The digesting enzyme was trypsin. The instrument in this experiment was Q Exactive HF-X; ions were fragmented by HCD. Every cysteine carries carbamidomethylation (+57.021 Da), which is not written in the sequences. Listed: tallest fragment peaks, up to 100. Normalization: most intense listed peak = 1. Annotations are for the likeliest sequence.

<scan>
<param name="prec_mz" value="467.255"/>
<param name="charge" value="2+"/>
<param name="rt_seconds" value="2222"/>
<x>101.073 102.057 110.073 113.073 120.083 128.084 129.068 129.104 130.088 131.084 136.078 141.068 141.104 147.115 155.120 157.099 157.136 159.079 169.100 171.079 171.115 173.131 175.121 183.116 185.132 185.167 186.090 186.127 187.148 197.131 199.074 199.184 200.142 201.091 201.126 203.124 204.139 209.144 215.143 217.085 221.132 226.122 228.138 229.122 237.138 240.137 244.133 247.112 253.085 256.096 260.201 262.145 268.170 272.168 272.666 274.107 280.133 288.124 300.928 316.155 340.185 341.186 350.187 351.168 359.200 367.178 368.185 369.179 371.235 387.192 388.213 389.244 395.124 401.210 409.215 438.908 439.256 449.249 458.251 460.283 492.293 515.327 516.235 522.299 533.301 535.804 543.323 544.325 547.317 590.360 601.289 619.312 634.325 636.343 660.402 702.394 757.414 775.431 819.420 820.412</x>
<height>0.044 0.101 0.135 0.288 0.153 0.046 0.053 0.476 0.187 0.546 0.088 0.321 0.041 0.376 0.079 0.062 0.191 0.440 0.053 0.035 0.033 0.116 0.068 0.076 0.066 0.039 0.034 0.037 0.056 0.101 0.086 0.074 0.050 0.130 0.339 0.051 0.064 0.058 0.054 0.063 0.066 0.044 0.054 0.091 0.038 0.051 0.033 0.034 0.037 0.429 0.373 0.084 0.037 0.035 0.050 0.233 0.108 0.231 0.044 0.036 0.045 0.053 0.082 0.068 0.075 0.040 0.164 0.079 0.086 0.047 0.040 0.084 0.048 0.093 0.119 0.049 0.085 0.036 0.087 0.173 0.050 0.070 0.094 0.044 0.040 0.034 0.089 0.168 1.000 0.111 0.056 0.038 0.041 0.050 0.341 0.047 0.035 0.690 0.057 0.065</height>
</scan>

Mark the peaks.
[(147.115, "y1+"), (260.201, "y2+"), (389.244, "y3+"), (460.283, "y4+"), (547.317, "y5+"), (660.402, "y6+"), (775.431, "y7+"), (159.079, "b2+"), (274.107, "b3+"), (387.192, "b4+"), (129.104, "y1-H2O+"), (130.088, "y1-NH3+"), (371.235, "y3-H2O+"), (757.414, "y7-H2O+"), (141.068, "b2-H2O+"), (256.096, "b3-H2O+"), (369.179, "b4-H2O+"), (131.084, "a2+"), (359.200, "a4+"), (458.251, "precursor-H2O++"), (173.131, "internal IS-CO"), (183.116, "internal IS-H2O"), (199.074, "internal TD-H2O"), (201.091, "internal AE"), (201.126, "internal IS"), (217.085, "internal TD"), (229.122, "internal DI"), (288.124, "internal SAE"), (316.155, "internal DIS"), (401.210, "internal ISAE"), (102.057, "immonium E")]

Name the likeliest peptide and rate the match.
GTDISAELK (confidence 99%)